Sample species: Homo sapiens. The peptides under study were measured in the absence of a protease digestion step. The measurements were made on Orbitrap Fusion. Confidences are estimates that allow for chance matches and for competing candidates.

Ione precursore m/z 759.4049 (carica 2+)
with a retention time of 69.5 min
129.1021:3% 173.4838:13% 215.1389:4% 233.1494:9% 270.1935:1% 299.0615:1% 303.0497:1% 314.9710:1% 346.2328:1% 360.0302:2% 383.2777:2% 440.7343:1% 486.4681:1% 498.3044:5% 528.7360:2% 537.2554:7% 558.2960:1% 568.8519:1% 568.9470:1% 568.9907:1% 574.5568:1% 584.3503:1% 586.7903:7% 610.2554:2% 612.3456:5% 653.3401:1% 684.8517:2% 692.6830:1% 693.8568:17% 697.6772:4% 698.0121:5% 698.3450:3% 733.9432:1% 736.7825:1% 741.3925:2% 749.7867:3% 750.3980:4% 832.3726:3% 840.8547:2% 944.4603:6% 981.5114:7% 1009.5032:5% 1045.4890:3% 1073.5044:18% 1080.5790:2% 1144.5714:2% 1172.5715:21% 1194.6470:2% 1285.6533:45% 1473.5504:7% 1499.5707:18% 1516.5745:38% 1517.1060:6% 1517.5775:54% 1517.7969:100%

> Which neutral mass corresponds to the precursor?
1516.795 Da, the result of (m/z minus 1.00728) times 2.

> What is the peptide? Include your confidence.
RIIDNM[+15.9949]GQEVITL
Estimated probability: 99%

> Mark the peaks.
[(215.14, "y2-H2O"), (233.15, "y2"), (270.19, "b2"), (346.23, "y3"), (383.28, "b3"), (498.30, "b4"), (537.26, "b9++"), (584.35, "a5"), (586.79, "b10++"), (612.35, "b5"), (684.85, "b12-H2O++"), (693.86, "b12++"), (750.40, "precursor-H2O++"), (944.46, "b8"), (1009.50, "b9-CH4SO"), (1073.50, "b9"), (1144.57, "a10"), (1172.57, "b10"), (1285.65, "b11"), (1517.80, "precursor")]

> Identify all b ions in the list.
b2, b3, b4, b5, b8, b9, b10, b11 and b12.

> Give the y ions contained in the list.
y2 and y3.